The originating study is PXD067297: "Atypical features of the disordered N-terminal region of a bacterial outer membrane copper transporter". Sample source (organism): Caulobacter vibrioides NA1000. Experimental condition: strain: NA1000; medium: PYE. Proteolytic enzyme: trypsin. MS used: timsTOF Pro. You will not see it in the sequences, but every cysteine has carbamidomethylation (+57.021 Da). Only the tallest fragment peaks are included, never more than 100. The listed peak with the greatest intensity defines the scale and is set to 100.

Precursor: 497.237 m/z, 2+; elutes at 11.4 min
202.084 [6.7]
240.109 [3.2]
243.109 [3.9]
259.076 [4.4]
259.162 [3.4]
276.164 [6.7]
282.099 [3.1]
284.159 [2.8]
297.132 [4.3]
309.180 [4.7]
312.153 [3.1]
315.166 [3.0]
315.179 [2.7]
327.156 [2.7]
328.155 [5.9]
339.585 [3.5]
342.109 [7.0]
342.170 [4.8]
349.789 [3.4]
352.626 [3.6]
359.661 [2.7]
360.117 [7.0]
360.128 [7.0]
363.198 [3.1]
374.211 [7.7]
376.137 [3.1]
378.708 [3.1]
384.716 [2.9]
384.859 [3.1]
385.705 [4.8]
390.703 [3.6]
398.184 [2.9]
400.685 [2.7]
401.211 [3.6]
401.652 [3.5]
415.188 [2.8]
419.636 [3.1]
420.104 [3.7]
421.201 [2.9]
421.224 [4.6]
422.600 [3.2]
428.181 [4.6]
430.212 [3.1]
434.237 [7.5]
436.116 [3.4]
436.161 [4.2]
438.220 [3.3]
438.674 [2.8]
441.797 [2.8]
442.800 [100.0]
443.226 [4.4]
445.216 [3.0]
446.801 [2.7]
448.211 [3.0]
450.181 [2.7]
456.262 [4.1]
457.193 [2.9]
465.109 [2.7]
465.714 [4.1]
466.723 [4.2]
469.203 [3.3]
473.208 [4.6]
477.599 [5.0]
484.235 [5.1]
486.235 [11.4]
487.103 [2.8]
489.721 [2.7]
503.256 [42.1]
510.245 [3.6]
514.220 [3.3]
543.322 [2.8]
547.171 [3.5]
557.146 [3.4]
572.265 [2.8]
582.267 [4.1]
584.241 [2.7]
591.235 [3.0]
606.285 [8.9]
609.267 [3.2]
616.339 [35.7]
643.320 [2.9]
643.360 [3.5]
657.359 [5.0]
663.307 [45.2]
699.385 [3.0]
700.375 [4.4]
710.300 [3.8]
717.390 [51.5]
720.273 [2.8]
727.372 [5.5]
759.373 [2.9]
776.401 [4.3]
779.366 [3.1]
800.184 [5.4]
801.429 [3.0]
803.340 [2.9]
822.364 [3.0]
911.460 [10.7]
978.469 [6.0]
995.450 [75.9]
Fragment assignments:
m/z 374.211: y3
m/z 503.256: y4
m/z 616.339: y5
m/z 717.390: y6
m/z 486.235: y4-NH3
m/z 699.385: y6-H2O
m/z 700.375: y6-NH3
m/z 259.076: b2-H2O
m/z 360.117: b3-H2O
m/z 473.208: b4-H2O
Potential peptides:
#1 EM(+15.99)TIEQAR (prob. 99%)
Molecular formula: C39H68N12O16S
Theoretical neutral mass: 992.4597 Da
Backbone bonds with an ion: 4 of 7
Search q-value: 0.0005
Source protein: Acetylglutamate kinase (argB, B8GYF5)
Position in protein: 240-247
Species: Caulobacter vibrioides
Measured neutral mass: 992.459 Da
Order not fixed by the main ion series: E1-M2, Q6-R8
Further peaks fit a co-eluting peptide: ESLGGDASTR (2+), giving y2 276.164, y3 363.198, y4 434.237, y6 606.285, y7 663.307